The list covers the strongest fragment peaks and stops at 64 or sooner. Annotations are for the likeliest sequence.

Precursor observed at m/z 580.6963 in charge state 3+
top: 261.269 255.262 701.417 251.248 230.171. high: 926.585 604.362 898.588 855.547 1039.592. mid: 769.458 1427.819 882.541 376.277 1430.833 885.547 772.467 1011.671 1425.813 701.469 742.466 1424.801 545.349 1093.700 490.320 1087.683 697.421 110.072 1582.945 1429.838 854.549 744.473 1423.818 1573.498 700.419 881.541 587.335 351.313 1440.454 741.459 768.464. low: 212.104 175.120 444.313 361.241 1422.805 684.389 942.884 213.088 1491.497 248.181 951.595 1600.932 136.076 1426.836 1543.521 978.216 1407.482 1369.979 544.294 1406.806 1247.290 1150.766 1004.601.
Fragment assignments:
  376.277 y(1)
  490.320 y(2)
  604.362 y(3)
  701.417 y(4)
  701.469 b(3)
  855.547 b(5)
  926.585 b(6)
  587.335 y(3)-NH3
  684.389 y(4)-NH3
  898.588 a(6)
  230.171 intact tag
Putative peptide: [+229.1629]-GGK[+229.1629]PGAIPNNK[+229.1629]
Est. probability: 99%
Mods: a TMT 6/10/11-plex tag on the N-terminus, a TMT 6/10/11-plex tag on K3 and a TMT 6/10/11-plex tag on K11 | Matched intensity: 32% | Cleavages seen: 7 of 10 | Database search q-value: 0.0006 | Source protein: Sperm-associated antigen 17 (MGAL_10B059837, A0A8B6EU46) | Residues: 2115-2125 | Species: Mytilus galloprovincialis | Observed mass: 1739.067 Da

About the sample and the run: The sample analysed here came from Mytilus galloprovincialis. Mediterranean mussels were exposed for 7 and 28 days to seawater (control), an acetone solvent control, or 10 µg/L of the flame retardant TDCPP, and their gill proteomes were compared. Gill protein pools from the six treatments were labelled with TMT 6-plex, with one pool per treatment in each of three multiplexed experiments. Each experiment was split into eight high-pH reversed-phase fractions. Sample details: run type: fraction series; material: gills; mixed conditions: control, solvent control (acetone) and TDCPP 10 µg/L at 7 and 28 days; extract: high pH reversed-phase peptide fraction; fraction: fraction 7. Enzyme used for proteolysis: trypsin. Acquired on LTQ Orbitrap Elite.